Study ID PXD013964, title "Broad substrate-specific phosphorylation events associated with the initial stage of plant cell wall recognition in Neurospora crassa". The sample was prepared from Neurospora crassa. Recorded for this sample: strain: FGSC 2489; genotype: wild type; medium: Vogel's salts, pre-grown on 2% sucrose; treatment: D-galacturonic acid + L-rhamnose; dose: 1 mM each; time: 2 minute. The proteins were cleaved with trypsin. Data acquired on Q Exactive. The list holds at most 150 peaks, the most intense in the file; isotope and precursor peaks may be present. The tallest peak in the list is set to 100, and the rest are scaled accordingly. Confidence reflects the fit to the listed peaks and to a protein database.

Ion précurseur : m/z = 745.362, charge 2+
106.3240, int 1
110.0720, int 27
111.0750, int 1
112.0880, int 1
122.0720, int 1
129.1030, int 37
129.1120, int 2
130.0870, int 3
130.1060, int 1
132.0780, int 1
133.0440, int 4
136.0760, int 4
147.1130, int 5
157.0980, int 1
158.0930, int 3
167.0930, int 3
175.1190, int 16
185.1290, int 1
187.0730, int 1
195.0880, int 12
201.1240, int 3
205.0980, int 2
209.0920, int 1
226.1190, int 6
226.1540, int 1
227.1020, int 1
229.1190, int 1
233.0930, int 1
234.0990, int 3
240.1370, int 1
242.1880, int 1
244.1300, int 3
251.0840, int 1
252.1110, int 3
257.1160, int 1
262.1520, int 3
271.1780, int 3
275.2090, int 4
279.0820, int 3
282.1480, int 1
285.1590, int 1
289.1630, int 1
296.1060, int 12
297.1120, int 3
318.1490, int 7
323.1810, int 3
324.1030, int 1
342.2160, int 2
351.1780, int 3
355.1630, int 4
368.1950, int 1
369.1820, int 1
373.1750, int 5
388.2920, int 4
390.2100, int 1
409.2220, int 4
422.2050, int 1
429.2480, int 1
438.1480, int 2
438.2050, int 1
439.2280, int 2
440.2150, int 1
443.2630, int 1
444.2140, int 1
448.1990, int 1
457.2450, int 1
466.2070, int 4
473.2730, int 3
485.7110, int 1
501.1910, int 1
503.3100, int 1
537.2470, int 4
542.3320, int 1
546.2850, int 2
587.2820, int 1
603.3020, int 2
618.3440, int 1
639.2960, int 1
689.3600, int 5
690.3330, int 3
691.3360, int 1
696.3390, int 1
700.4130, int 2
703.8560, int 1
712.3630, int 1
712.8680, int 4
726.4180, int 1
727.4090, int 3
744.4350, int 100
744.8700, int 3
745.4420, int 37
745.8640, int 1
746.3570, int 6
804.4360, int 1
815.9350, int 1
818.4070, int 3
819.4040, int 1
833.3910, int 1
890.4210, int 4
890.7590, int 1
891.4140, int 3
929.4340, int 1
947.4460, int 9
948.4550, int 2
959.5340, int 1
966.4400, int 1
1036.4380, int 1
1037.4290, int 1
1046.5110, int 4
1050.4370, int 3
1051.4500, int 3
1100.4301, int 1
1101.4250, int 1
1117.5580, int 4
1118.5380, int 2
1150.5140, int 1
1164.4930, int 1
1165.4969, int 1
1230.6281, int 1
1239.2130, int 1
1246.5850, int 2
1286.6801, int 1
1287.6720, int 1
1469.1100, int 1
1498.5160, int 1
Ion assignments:
175.1190  y1
947.4460  y8
226.1190  b2-H2O
689.3600  y6
373.1750  b3
1117.5580  y10
1046.5110  y9
355.1630  b3-H2O
244.1300  b2
158.0930  y1-NH3
818.4070  y7
948.4550  y8 isotope
1246.5850  y11
390.2100  y3
819.4040  y7 isotope
929.4340  y8-H2O
227.1020  b2-NH3
444.2140  b4
112.0880  R-NH3 immonium
485.7110  b9-NH3^2+
289.1630  y2
Putative peptide: DKEAVEEGEITNR, 99%
Modified residues: none
Formula: C60H100N18O26
Calculated mass: 1488.7056 Da
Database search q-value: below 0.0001
Residues whose order the peaks leave open: D1-K2, G8-I10